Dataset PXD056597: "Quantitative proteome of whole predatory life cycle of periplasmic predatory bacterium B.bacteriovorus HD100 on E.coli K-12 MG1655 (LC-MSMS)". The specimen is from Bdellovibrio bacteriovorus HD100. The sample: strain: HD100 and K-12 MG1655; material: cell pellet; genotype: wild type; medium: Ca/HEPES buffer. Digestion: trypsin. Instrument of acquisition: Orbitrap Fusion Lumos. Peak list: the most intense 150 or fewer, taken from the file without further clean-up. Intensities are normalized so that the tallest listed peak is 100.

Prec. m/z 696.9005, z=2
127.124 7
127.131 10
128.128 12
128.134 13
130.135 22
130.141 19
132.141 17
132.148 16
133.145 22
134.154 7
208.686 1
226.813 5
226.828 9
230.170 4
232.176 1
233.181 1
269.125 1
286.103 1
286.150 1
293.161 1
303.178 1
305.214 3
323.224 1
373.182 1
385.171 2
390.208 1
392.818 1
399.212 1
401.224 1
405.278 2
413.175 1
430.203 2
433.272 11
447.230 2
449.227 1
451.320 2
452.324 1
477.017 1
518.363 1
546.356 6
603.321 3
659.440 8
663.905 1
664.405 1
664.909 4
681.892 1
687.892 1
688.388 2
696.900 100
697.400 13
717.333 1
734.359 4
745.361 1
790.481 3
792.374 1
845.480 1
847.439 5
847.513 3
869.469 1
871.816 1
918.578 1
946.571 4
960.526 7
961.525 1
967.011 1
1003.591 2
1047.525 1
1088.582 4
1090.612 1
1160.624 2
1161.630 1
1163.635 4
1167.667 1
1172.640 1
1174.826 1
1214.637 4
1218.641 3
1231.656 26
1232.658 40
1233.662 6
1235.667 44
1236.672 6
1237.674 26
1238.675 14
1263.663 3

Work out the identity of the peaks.
y2 = 303.178, y3 = 390.208, y4 = 447.230, y6 = 603.321, y7 = 734.359, y8 = 847.439, y9 = 960.526, b1 = 433.272, b2 = 546.356, b3 = 659.440, b4 = 790.481, b6 = 946.571, b7 = 1003.591, y2-NH3 = 286.150, y3-NH3 = 373.182, y4-NH3 = 430.203, y6-H2O++ = 293.161, y7-NH3 = 717.333, a1 = 405.278, a2 = 518.363, a6 = 918.578, p-H2O++ = 687.892, p-NH3++ = 688.388, p++ = 696.900, int(LMGV) = 401.224, cleaved tag = 305.214, tag reporter = 127.124, tag reporter = 127.131, tag reporter = 128.128, tag reporter = 128.134, tag reporter = 130.135, tag reporter = 130.141, tag reporter = 132.141, tag reporter = 132.148, tag reporter = 133.145, tag reporter = 134.154, p++ isotope = 697.400, y9 isotope = 961.525

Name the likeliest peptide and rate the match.
(+304.21)-QILMGVGSQR [99%]

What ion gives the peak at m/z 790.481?
The ion at m/z 790.481 is b4, corresponding to the first 4 residues (QILM), charge 1+.

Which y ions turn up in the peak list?
y2, y3, y4, y6, y7, y8 and y9.

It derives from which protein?
Isopentenyl-diphosphate delta-isomerase (fni, Q6MMK2), residues 96 to 105.